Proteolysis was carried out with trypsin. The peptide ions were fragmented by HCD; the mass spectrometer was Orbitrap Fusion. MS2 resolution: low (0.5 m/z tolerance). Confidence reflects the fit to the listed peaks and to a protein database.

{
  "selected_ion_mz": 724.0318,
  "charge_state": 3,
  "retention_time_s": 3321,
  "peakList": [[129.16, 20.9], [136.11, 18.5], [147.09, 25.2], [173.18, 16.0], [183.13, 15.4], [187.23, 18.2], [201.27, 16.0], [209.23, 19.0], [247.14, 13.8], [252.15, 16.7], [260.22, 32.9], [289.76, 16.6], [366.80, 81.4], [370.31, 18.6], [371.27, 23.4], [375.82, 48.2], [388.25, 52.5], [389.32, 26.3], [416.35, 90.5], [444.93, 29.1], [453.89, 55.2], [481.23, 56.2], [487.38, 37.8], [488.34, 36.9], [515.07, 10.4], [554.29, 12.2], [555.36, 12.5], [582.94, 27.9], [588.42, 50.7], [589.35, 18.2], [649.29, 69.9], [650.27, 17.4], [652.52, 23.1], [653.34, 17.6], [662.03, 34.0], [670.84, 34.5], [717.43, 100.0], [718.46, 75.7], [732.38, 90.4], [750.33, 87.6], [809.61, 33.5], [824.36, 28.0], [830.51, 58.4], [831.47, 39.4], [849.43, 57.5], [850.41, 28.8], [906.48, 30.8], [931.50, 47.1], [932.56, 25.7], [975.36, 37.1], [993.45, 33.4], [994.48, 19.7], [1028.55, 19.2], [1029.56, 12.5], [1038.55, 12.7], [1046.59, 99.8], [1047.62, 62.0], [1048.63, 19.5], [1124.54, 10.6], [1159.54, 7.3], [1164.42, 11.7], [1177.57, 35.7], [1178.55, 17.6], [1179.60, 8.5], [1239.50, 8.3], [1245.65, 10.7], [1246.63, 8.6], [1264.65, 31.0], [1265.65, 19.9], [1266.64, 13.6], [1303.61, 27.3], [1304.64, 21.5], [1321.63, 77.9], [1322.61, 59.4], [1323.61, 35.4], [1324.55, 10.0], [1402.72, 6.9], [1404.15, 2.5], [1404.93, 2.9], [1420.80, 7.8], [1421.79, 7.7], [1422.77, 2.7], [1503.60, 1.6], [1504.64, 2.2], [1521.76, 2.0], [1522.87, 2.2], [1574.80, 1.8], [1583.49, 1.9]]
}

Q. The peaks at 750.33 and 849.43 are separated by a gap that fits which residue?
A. Gap of 99.10 observed, consistent with residue mass 99.07 for valine (V).

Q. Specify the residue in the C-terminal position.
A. Lysine, i.e. K.

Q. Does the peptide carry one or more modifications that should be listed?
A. No, none to report.

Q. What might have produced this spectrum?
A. HAGAGSPATVGSMDTLETVQLK (firm)

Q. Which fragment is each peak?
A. 129.16 -> y1-H2O, 147.09 -> y1, 209.23 -> b2, 260.22 -> y2, 289.76 -> b7²⁺, 370.31 -> y3-H2O, 371.27 -> y3-NH3, 375.82 -> b9²⁺, 388.25 -> y3, 444.93 -> b11-H2O²⁺, 453.89 -> b11²⁺, 481.23 -> b6, 487.38 -> y4, 588.42 -> y5, 589.35 -> y5 isotope, 649.29 -> b8, 650.27 -> b8 isotope, 652.52 -> y12-H2O²⁺, 670.84 -> b15²⁺, 717.43 -> y6, 732.38 -> b9-H2O, 750.33 -> b9, 830.51 -> y7, 831.47 -> y7 isotope, 849.43 -> b10, 850.41 -> b10 isotope, 906.48 -> b11, 931.50 -> y8, 932.56 -> y8 isotope, 993.45 -> b12, 994.48 -> b12 isotope, 1028.55 -> y9-H2O, 1046.59 -> y9, 1047.62 -> y9 isotope, 1124.54 -> b13, 1159.54 -> y10-H2O, 1177.57 -> y10, 1178.55 -> y10 isotope, 1239.50 -> b14, 1264.65 -> y11, 1265.65 -> y11 isotope, 1321.63 -> y12, 1322.61 -> y12 isotope, 1402.72 -> y13-H2O, 1420.80 -> y13, 1421.79 -> y13 isotope, 1504.64 -> y14-NH3, 1521.76 -> y14, 1522.87 -> y14 isotope, 1574.80 -> y15-H2O

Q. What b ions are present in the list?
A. b2, b6, b7, b8, b9, b10, b11, b12, b13, b14 and b15.

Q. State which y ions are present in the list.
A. y1, y2, y3, y4, y5, y6, y7, y8, y9, y10, y11, y12, y13 and y14.

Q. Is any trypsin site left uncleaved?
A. No missed sites.